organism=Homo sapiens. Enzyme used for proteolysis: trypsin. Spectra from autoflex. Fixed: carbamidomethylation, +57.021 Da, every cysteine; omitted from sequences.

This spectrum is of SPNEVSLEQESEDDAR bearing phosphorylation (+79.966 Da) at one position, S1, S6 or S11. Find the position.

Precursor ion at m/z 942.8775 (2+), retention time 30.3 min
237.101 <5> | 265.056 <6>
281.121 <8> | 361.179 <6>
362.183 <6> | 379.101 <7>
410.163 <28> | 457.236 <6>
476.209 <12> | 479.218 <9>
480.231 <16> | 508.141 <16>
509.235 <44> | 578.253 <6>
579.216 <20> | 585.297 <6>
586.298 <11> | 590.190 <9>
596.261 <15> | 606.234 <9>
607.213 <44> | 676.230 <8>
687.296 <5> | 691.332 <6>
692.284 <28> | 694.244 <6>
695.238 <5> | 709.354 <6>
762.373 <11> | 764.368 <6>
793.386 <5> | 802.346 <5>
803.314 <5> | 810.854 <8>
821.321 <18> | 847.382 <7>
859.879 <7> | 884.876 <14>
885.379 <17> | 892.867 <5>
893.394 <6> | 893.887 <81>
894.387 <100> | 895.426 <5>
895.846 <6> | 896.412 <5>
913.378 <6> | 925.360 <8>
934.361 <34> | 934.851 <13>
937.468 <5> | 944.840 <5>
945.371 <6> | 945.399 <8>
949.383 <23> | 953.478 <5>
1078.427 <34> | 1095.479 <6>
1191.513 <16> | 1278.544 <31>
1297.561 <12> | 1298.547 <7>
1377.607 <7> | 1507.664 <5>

ion(s): b(4) at 508.141, b(5) at 607.213 and y(11) at 1278.544 | fits: S1 | does not fit: S6. ion(s): b(5) at 607.213, y(9) at 1078.427 and y(11) at 1278.544 | fits: S1 | does not fit: S11. The modified residue is S1: S(ph)PNEVSLEQESEDDAR.

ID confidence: 99%
Peak assignments: {"b(2)": 265.056, "b(3)-H3PO4": 281.121, "y(3)": 361.179, "b(3)": 379.101, "b(4)-H3PO4": 410.163, "y(4)": 476.209, "b(4)": 508.141, "b(5)-H3PO4": 509.235, "a(5)": 579.216, "b(5)-NH3": 590.190, "y(10)^2": 596.261, "b(5)": 607.213, "b(6)-H2O": 676.230, "y(6)": 692.284, "b(6)": 694.244, "b(7)-H3PO4": 709.354, "y(14)-NH3^2": 802.346, "y(7)-H2O": 803.314, "y(14)^2": 810.854, "y(7)": 821.321, "prec-H3PO4^2": 893.887, "prec-H3PO4^2 isotope": 894.387, "prec-NH3^2": 934.361, "y(8)": 949.383, "y(9)": 1078.427, "b(10)-H3PO4": 1095.479, "y(10)": 1191.513, "y(11)": 1278.544, "y(12)": 1377.607}